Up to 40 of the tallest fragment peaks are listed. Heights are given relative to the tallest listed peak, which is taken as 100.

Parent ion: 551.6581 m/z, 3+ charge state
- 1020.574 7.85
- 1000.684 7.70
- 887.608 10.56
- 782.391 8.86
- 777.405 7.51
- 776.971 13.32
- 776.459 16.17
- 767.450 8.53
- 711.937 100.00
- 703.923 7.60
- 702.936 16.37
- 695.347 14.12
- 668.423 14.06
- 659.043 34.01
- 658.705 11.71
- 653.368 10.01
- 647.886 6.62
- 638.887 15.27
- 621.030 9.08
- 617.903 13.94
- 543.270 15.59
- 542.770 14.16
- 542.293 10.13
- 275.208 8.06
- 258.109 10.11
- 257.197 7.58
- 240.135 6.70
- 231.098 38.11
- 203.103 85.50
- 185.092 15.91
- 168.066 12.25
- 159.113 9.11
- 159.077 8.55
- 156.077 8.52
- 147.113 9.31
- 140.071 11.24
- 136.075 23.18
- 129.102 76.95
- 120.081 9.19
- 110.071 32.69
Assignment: TESTSFLEKKVKKK (prob. 0.99)
Formula: C74H129N19O23 | Theoretical neutral mass: 1651.9509 Da | Mass error: +1.0 ppm | Explained intensity: 57% | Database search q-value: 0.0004 | Observed mass: 1651.952 Da
Fragment matches:
120.081 immonium F
129.102 y1-H2O+
147.113 y1+
203.103 a2+
231.098 b2+
257.197 y2-H2O+
275.208 y2+
617.903 y10++
668.423 y11++
702.936 y12-H2O++
711.937 y12++
767.450 y13-H2O++
776.459 y13++
887.608 y7+
1000.684 y8+

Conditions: Species in the dataset: Escherichia coli and Homo sapiens. Conditions of this sample: strain: A549; material: cells. The experiment did not involve protease digestion of the sample. MS instrument: Orbitrap Exploris 480 | fragmentation: HCD.